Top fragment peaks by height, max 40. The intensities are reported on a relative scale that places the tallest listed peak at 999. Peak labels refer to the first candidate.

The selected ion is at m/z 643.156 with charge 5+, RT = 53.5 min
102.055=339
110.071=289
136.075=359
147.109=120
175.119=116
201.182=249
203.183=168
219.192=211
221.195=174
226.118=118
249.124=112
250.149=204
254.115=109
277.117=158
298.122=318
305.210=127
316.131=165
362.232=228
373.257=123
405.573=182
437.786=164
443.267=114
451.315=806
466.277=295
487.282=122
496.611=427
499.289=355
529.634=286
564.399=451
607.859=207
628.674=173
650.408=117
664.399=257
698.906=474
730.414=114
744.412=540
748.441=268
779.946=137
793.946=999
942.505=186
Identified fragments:
102.055	E immonium
110.071	H immonium
249.124	int(EF-CO)
277.117	int(EF)
298.122	int(PMS-H2O)
305.210	cleaved tag
316.131	int(PMS)
405.573	b(5)+++
437.786	b(2)++
443.267	b(6)+++
451.315	y(1)+
496.611	b(7)+++
529.634	b(8)+++
564.399	y(2)+
607.859	b(5)++
664.399	b(6)++
744.412	b(7)++
793.946	b(8)++
942.505	b(11)-H2O++
Top candidate: (+304.21)-K(+304.21)HPNEIC(+57.02)VPMSVEFEELLK(+304.21)
Est. probability: 90%
Could also be: nothing close
Modifications: an iTRAQ 8-plex tag on the N-terminus, an iTRAQ 8-plex tag on K1, carbamidomethylation on C7 and an iTRAQ 8-plex tag on K19
Formula: C123[13C]21H235N34[15N]3O40S2
Monoisotopic mass: 3210.7549 Da
Cleavages seen: 7 of 18
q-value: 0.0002

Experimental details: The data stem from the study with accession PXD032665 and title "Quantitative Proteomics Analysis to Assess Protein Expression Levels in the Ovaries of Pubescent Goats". Origin (species): Capra hircus. The sample: strain: Anhui white goat; material: ovary; itraq mix: prepubertal and pubertal ovaries. The protease here was trypsin. MS instrument: Q Exactive HF.